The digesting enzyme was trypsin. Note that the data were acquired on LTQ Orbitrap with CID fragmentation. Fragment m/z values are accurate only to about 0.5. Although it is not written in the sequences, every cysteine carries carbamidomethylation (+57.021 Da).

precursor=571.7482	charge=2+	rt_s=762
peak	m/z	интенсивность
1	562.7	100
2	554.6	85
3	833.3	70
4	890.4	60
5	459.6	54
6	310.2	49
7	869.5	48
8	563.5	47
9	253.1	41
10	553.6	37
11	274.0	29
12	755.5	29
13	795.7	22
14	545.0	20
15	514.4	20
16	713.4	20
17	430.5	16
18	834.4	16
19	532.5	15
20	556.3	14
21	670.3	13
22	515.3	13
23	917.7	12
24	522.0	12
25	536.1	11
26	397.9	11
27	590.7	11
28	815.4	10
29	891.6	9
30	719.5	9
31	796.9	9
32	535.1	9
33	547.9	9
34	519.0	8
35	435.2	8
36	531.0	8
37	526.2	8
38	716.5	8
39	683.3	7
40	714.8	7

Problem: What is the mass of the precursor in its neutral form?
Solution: It comes to 1141.482 Da, via (m/z − 1.00728) × 2.

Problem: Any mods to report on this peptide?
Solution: Modifications to report: none.

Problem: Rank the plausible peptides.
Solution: DHGYTSGDYK
Confidence: highly likely

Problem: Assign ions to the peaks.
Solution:
310.2 → y2+ +YK
670.3 → y6+
890.4 → y8+ +GY
514.4 → y9++ +H
253.1 → b2+ +DH
556.3 → b5-H2O+
833.3 → y7+ or b8+
562.7 → parent-H2O++
891.6 → y8+ isotope

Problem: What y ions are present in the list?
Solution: y2, y6, y8 and y9.

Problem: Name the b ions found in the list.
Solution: b2.